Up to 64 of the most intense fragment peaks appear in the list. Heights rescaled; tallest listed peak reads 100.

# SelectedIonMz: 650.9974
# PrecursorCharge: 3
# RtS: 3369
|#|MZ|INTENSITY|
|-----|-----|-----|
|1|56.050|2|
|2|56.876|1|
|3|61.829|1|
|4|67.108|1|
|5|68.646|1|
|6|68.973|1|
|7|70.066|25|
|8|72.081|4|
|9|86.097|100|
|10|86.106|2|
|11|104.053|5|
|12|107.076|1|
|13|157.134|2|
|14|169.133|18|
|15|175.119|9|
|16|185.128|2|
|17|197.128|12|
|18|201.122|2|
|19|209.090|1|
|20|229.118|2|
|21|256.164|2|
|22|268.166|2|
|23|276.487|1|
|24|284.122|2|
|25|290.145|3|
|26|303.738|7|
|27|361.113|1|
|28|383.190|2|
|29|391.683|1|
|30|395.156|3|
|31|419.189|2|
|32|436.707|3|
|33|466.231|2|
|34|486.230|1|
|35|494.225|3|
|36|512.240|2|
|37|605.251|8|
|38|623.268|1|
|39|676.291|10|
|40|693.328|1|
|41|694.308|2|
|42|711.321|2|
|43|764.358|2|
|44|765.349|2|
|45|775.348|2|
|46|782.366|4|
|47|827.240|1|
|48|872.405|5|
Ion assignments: 86.097 [immonium L/I], 70.066 [immonium P], 169.133 [internal-PV-CO], 197.128 [internal-PV], 676.291 [y6], 175.119 [y1], 605.251 [y5], 872.405 [y8], 782.366 [b8], 72.081 [immonium V], 395.156 [b4-NH3], 290.145 [y2], 436.707 [y8++], 494.225 [b5-NH3], 229.118 [internal-VE], 419.189 [y3], 765.349 [b8-NH3], 775.348 [y7], 764.358 [b8-H2O], 256.164 [internal-AAL], 694.308 [b7-NH3], 383.190 [internal-PADV], 711.321 [b7], 284.122 [internal-PAD], 268.166 [internal-PVA], 157.134 [internal-AL-CO], 201.122 [internal-VE-CO], 185.128 [internal-AL], 693.328 [b7-H2O], 623.268 [b6-NH3], 209.090 [b2-NH3]
Proposed sequence: QPADVEAALALPVAGEEDR 0.99
Formula: C83H135N23O31 | Intensity explained: 88% | Organism: Fructobacillus tropaeoli | Precursor neutral mass: 1949.970 Da | Order not fixed by the main ion series: Q1-A7, L9-L11, G15-E16

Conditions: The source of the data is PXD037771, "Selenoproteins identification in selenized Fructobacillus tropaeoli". organism=Fructobacillus tropaeoli. Sample details: strain: CRL 2034; material: cell-free extract; medium: MRSf; time: 24 h growth; extract: size-exclusion chromatography selenium peak fraction, trypsin digest. Digestion was done with trypsin. The mass spectrometer used was Q Exactive HF, with HCD as the fragmentation method.